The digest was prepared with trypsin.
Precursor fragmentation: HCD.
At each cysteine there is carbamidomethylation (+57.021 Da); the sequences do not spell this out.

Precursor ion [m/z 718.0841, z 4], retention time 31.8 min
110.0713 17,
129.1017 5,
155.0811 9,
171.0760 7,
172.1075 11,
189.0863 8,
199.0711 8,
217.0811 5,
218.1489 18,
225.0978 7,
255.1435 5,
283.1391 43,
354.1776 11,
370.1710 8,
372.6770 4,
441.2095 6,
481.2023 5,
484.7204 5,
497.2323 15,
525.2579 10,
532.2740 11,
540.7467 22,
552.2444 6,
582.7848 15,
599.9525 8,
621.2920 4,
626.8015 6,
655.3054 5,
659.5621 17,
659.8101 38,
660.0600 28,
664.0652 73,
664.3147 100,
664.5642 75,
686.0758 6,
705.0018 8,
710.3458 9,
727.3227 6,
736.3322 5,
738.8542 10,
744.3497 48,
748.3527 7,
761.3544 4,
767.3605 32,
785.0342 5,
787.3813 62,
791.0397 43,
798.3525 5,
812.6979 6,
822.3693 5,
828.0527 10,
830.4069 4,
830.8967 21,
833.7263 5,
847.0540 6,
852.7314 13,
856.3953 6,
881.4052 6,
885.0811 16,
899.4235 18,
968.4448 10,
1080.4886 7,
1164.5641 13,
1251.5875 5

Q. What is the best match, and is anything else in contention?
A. ESPGQAGMNSIHSPGPASPVSHPDGQEAK
Match probability: 99%

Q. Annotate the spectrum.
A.
m/z 110.0713: immonium H
m/z 129.1017: y_1-18
m/z 155.0811: internal PG
m/z 189.0863: a_2
m/z 199.0711: b_2-18
m/z 217.0811: b_2
m/z 218.1489: y_2
m/z 225.0978: internal HS
m/z 283.1391: internal PGQ
m/z 354.1776: internal PGQA
m/z 370.1710: internal SPGQ
m/z 372.6770: y_7(2+)
m/z 441.2095: y_8(2+)
m/z 481.2023: b_5-18
m/z 484.7204: y_9(2+)
m/z 525.2579: y_16(3+)
m/z 532.2740: y_5
m/z 552.2444: b_6-18
m/z 582.7848: y_11(2+)
m/z 599.9525: y_18(3+)
m/z 664.0652: y_27(4+)
m/z 664.3147: y_27(4+) iso1
m/z 664.5642: y_27(4+) iso2
m/z 710.3458: y_14(2+)
m/z 727.3227: y_7-17
m/z 738.8542: y_15(2+)
m/z 744.3497: y_7
m/z 748.3527: y_22(3+)
m/z 767.3605: y_23(3+)
m/z 787.3813: y_16(2+)
m/z 791.0397: y_24(3+)
m/z 830.8967: y_17(2+)
m/z 833.7263: y_25(3+)
m/z 852.7314: y_26(3+)
m/z 881.4052: y_8
m/z 885.0811: y_27(3+)
m/z 899.4235: y_18(2+)
m/z 968.4448: y_9
m/z 1164.5641: y_11
m/z 1251.5875: y_12